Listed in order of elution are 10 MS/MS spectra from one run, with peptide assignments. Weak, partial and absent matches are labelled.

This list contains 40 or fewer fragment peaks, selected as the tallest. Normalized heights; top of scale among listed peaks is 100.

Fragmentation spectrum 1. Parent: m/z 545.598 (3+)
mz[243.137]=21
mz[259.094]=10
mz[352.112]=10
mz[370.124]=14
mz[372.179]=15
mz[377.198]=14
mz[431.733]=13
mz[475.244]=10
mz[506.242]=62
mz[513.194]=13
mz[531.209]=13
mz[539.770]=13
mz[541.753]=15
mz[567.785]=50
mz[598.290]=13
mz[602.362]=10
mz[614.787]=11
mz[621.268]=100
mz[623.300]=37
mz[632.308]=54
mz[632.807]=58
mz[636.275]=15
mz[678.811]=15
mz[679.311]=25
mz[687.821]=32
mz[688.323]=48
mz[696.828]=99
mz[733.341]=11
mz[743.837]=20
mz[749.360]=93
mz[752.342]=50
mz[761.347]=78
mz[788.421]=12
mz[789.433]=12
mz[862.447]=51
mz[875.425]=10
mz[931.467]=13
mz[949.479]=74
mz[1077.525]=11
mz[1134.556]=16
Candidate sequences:
1. LEEEGQSLKDEMAR | confident
Modifications: none | Calculated mass: 1633.7618 Da | Backbone bonds with an ion: 10 of 13 | Protein: Glial fibrillary acidic protein (GFAP, P14136)
Fragment ions: 377.198: y3 +MAR | 506.242: y4 +E | 621.268: y5 +D | 749.360: y6 +K | 862.447: y7 +L | 431.733: y7++ | 949.479: y8 +S | 475.244: y8++ | 1134.556: y10 +GQ | 567.785: y10++ | 632.308: y11++ +E | 696.828: y12++ +E | 761.347: y13++ +E | 243.137: b2 +LE | 372.179: b3 +E | 931.467: y8-H2O | 623.300: y11-H2O++ | 687.821: y12-H2O++ | 688.323: y12-NH3++ | 752.342: y13-H2O++ | 259.094: int. EE | 632.807: y11++ iso1

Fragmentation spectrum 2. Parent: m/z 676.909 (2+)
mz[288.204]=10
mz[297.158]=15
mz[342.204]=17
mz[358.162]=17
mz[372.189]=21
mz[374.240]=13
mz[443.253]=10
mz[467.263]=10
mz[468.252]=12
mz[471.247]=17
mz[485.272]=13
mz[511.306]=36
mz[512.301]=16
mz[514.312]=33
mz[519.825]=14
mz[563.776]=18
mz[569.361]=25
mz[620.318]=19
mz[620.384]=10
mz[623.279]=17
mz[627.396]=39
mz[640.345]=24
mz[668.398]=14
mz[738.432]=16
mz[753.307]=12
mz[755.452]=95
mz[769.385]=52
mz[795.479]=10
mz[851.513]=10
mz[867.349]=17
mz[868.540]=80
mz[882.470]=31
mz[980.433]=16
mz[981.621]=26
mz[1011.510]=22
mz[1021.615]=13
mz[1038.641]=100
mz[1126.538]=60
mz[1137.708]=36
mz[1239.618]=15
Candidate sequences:
1. NLSGLVPIRDLR | probable
Modifications: none | Calculated mass: 1351.7936 Da | Backbone bonds with an ion: 4 of 11 | Protein: Isoform 4 of Inositol polyphosphate-4-phosphatase type I A (INPP4A, Q96PE3-4)
Fragment ions: 288.204: y2 +LR | 868.540: y7 | 981.621: y8 +L | 1038.641: y9 +G | 519.825: y9++ | 372.189: b4 | 485.272: b5 +L | 851.513: y7-NH3 | 1021.615: y9-NH3 | 297.158: b3-H2O | 467.263: b5-H2O | 668.398: p-NH3++
Apparently also in the isolation window: ILDEIEEHNIK (2+), giving 342.204: b3 | 374.240: y3 | 471.247: b4 | 640.345: y5 | 769.385: y6 | 882.470: y7 | 1011.510: y8 | 1126.538: y9 | 1239.618: y10

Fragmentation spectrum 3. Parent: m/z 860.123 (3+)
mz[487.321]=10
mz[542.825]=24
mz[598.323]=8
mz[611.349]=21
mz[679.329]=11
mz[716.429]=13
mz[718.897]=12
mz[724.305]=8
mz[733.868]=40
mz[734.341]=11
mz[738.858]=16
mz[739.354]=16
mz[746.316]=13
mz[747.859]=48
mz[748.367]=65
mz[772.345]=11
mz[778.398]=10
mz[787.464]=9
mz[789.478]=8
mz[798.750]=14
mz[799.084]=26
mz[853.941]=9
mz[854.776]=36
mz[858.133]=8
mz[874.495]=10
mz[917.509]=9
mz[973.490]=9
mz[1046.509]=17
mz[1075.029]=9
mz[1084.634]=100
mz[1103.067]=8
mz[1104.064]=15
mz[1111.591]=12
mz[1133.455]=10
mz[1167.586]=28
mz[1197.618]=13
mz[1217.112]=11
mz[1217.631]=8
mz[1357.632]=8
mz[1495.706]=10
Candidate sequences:
1. ALC(+71.04)AEADRLQQSHPLSATQIQVK | probable
Modifications: propionamide on C3 | Calculated mass: 2577.3333 Da | Backbone bonds with an ion: 10 of 22 | Protein: Spectrin alpha chain, non-erythrocytic 1 (SPTAN1, Q13813)
Fragment ions: 487.321: y4 | 716.429: y6 +TQ | 787.464: y7 +A | 874.495: y8 +S | 1084.634: y10 +PL | 542.825: y10++ | 611.349: y11++ +H | 718.897: y13++ +QS | 917.509: y16++ +RLQ | 1197.618: y21++ | 1357.632: b12 | 679.329: b12++ | 747.859: b13++ +H | 1046.509: b19++ | 1103.067: b20++ +I | 738.858: b13-H2O++ | 739.354: b13-NH3++ | 973.490: b18-H2O++ | 748.367: b13++ iso1

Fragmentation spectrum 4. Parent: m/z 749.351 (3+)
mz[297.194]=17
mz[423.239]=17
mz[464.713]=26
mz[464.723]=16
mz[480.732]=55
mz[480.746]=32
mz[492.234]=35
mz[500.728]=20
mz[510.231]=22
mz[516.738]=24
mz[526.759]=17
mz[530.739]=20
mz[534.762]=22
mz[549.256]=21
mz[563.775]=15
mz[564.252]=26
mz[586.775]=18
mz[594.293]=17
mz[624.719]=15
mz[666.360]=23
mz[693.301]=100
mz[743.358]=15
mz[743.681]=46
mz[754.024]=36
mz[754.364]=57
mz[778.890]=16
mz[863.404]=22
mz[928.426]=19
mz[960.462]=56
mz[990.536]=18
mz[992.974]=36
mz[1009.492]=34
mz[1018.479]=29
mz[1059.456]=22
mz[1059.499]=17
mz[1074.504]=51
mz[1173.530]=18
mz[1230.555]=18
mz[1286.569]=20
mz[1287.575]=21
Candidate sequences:
1. TAIHTAAM(+15.99)DMLGGPGIESQC(+71.04)R | probable
Modifications: oxidation on M8 and propionamide on C20 | Calculated mass: 2245.0290 Da | Backbone bonds with an ion: 9 of 20 | Protein: Hydroxysteroid dehydrogenase-like protein 2 (HSDL2, Q6YN16)
Fragment ions: 564.252: y4 | 693.301: y5 +E | 863.404: y7 +GI | 960.462: y8 +P | 480.732: y8++ | 1074.504: y10 +GG | 594.293: y11++ +L | 423.239: b4 | 666.360: b7 +TAA | 928.426: b9 +M(+15.99)D | 464.713: b9++ | 1059.456: b10 +M | 586.775: b11++ +L | 1286.569: b13 +GG | 500.728: y9-NH3++ | 743.358: p-H2O+++ | 743.681: p-NH3+++ | 1287.575: b13 iso1

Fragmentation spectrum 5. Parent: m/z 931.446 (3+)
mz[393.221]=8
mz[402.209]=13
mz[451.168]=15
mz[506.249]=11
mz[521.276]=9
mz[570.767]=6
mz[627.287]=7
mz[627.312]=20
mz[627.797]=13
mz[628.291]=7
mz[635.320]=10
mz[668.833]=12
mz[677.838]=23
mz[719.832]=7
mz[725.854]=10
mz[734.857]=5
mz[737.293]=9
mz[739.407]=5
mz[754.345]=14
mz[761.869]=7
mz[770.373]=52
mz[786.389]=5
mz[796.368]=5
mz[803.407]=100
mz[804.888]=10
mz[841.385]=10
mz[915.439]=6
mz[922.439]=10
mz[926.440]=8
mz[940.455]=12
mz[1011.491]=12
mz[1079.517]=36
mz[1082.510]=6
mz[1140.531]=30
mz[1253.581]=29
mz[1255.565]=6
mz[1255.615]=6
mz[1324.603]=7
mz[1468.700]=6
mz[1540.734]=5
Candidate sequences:
1. FINDLM(+15.99)QVLYTNEYM(+15.99)ATHSLTGAK | possible
Fragment ions: 1324.603: y12 | 719.832: y13++ +N | 770.373: y14++ +T | 1468.700: b12

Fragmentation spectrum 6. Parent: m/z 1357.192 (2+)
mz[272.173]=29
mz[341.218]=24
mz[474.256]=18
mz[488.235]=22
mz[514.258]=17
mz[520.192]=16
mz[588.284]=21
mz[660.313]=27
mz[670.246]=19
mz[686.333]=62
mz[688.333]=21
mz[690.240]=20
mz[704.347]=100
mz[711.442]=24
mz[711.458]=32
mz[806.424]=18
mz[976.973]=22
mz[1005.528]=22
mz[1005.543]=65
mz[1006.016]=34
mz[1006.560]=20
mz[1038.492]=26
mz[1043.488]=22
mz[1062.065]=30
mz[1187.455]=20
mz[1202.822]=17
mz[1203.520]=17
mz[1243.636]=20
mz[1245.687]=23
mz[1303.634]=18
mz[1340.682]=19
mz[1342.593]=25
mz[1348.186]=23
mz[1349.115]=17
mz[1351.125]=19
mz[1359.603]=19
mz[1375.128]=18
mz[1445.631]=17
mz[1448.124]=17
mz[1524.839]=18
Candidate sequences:
1. ATSTTELPPEYLTSPLSQQSQLPPK | possible
Fragment ions: 341.218: y3 +PPK | 1005.528: y18++ | 1062.065: y19++ +L | 704.347: b7 | 1303.634: b12 | 686.333: b7-H2O | 1348.186: p-H2O++

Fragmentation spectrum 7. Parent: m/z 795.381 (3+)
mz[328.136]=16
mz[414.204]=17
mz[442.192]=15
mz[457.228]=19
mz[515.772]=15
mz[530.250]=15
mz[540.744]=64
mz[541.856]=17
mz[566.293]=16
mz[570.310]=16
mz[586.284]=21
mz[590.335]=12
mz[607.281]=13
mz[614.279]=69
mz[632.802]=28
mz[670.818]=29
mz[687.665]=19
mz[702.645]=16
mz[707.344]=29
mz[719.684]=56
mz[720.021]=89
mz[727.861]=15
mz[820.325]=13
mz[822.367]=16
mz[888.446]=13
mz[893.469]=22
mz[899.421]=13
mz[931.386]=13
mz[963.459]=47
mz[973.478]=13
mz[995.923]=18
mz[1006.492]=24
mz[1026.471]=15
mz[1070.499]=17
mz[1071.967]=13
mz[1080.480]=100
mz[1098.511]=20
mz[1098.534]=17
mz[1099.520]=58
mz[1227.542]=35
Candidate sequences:
1. TSGNVEDDLIIFPDDC(+71.04)EFKR | probable
Modifications: propionamide on C16 | Calculated mass: 2383.1002 Da | Backbone bonds with an ion: 6 of 19 | Protein: Proteasomal ubiquitin receptor ADRM1 (ADRM1, Q16186)
Fragment ions: 1080.480: y8 | 540.744: y8++ | 1227.542: y9 +F | 614.279: y9++ | 670.818: y10++ +I | 963.459: y15++ | 1098.511: y18++ +GNV | 931.386: b9 | 442.192: b5-NH3 | 1026.471: b10-H2O | 457.228: int. DDLI

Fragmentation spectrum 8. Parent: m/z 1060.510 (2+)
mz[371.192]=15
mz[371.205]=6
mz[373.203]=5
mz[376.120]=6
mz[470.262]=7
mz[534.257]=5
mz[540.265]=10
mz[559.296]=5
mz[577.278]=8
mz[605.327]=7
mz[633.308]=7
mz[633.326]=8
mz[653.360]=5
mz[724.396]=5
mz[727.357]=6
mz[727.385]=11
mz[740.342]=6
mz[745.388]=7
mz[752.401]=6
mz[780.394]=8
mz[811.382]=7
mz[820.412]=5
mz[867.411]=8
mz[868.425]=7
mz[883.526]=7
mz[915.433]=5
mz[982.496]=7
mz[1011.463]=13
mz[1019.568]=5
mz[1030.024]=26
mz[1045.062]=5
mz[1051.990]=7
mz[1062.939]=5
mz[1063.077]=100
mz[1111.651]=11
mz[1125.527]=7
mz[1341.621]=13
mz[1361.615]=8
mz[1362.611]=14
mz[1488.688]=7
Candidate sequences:
1. LEQVYFSELDENLEYTK | confident
Modifications: none | Calculated mass: 2118.9997 Da | Backbone bonds with an ion: 7 of 16 | Protein: Sacsin (SACS, Q9NZJ4)
Fragment ions: 540.265: y4 | 653.360: y5 +L | 1011.463: y8 +DEN | 371.192: b3 +LEQ | 470.262: b4 +V | 633.326: b5 +Y | 780.394: b6 +F | 605.327: a5 | 752.401: a6 | 1051.990: p-NH3++

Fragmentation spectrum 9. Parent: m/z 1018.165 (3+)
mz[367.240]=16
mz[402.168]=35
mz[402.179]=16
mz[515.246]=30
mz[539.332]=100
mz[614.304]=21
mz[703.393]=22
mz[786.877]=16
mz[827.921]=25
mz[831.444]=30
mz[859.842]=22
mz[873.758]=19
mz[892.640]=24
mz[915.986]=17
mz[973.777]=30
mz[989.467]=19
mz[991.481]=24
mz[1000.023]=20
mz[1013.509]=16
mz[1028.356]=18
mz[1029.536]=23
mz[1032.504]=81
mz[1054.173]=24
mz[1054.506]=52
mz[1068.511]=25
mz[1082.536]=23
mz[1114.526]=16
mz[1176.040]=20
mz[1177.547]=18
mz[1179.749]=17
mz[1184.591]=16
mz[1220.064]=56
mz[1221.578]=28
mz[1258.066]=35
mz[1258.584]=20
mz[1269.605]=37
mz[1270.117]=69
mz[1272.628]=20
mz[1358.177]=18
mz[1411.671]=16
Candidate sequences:
1. SGDAAIVEM(+15.99)VPGKPMC(+71.04)VESFSQYPPLGR | probable
Modifications: oxidation on M9 and propionamide on C16 | Calculated mass: 3051.4504 Da | Backbone bonds with an ion: 7 of 27 | Protein: Elongation factor 1-alpha 2 (EEF1A2, Q05639)
Fragment ions: 539.332: y5 | 1032.504: y18++ | 1220.064: y21++ +EM(+15.99)V | 1269.605: y22++ +V | 402.168: b5 | 515.246: b6 +I | 614.304: b7 +V | 989.467: b10 +EM(+15.99)V | 1068.511: b20++ | 1176.040: b22++ +SQ | 1270.117: y22++ iso1

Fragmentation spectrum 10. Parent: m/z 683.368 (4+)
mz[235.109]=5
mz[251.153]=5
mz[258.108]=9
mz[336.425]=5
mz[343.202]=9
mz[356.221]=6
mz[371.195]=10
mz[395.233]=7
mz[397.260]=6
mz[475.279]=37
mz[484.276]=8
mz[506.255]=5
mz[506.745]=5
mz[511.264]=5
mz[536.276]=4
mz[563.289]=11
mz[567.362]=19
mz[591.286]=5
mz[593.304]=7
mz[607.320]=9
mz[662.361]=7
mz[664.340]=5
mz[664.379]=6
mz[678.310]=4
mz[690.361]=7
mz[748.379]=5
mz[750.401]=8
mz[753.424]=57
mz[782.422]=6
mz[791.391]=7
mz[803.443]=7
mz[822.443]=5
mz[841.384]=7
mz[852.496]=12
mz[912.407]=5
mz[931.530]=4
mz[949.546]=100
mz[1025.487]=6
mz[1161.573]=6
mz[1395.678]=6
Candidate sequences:
1. GAEILADTFKDYAVSTVPVADGLHLK | probable
Modifications: none | Calculated mass: 2729.4276 Da | Backbone bonds with an ion: 11 of 25 | Protein: N(G),N(G)-dimethylarginine dimethylaminohydrolase 1 (DDAH1, O94760)
Fragment ions: 397.260: y3 +HLK | 567.362: y5 +GL | 753.424: y7 +AD | 852.496: y8 +V | 949.546: y9 +P | 475.279: y9++ | 258.108: b3 +GAE | 371.195: b4 +I | 484.276: b5 +L | 1161.573: b11 | 1395.678: b13 +YA | 791.391: b15++ +VS | 664.379: y6-H2O | 931.530: y9-H2O | 235.109: int. YA | 251.153: int. LH

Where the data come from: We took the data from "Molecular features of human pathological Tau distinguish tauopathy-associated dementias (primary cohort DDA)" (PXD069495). The sample derives from Homo sapiens. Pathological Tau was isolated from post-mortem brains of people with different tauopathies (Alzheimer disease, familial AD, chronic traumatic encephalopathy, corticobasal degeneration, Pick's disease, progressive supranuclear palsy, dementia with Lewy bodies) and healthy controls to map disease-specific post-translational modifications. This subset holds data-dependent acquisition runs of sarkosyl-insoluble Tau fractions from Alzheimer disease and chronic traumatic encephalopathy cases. Enzyme used for proteolysis: trypsin. The instrument used was timsTOF Pro.